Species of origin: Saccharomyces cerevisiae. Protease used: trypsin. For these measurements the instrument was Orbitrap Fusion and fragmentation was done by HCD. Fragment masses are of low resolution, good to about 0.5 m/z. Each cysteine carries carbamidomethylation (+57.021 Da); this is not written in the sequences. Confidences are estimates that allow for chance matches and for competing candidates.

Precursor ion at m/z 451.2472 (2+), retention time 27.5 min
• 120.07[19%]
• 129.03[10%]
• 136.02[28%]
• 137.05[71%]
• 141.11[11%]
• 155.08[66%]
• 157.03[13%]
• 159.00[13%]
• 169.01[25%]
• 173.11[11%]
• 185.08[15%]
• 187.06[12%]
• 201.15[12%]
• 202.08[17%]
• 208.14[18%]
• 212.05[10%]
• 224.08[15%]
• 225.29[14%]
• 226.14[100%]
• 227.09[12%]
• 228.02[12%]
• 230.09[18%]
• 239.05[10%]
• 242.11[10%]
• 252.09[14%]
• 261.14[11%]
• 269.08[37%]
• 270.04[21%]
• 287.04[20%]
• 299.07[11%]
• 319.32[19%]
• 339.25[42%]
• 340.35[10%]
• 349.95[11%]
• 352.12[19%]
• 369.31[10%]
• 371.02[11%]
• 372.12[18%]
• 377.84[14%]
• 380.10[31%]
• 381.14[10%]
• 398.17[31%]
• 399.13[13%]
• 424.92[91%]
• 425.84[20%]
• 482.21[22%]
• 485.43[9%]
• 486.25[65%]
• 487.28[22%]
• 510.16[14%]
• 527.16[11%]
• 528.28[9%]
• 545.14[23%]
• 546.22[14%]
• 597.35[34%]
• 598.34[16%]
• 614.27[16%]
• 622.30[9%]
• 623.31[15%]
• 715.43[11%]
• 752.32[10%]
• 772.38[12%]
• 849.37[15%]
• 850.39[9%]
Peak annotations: 155.08: y1, 226.14: y2, 339.25: y3, 486.25: y4, 614.27: y5, 715.43: y6, 772.38: y7, 187.06: b2, 137.05: y1-H2O, 208.14: y2-H2O, 169.01: b2-H2O, 398.17: b4-H2O, 545.14: b5-H2O, 159.00: a2, 120.07: imm F, 487.28: y4 isotope
Putative peptide: EGTQFLAK[+8.0142]
Confidence in the match: 99%
Monoisotopic mass: 900.4796 Da
Cleavages seen: 7 of 7
Protein match: Protein transport protein SSS1 (SSS1, P35179)
Location: 31-38
Taxon: Saccharomyces cerevisiae